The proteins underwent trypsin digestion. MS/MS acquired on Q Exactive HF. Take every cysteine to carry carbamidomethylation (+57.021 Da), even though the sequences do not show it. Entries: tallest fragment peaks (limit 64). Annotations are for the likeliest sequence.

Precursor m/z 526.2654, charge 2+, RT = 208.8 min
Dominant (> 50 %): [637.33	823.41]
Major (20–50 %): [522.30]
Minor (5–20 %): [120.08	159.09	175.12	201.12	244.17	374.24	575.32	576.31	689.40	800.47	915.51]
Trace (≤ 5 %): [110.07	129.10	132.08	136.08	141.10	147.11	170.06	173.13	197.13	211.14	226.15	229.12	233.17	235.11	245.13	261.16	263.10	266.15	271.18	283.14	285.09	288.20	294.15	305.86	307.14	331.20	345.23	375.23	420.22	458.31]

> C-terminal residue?
R, that is, arginine.

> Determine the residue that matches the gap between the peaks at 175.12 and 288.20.
The separation is 113.08, consistent with leucine or isoleucine (L/I) at residue mass 113.08.

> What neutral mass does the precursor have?
1050.516 Da = 2 × (m/z − 1.00728).

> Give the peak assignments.
175.12 (y1 +R); 288.20 (y2 +L); 375.23 (y3 +S); 522.30 (y4 +F); 637.33 (y5 +D); 823.41 (y6 +W); 229.12 (b2 +DL); 271.18 (y2-NH3); 201.12 (a2); 235.11 (int FS); 263.10 (int DF); 120.08 (immonium F); 159.09 (immonium W)

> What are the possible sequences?
DLWDFSLR (prob. 99%)

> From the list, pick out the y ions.
y1, y2, y3, y4, y5 and y6.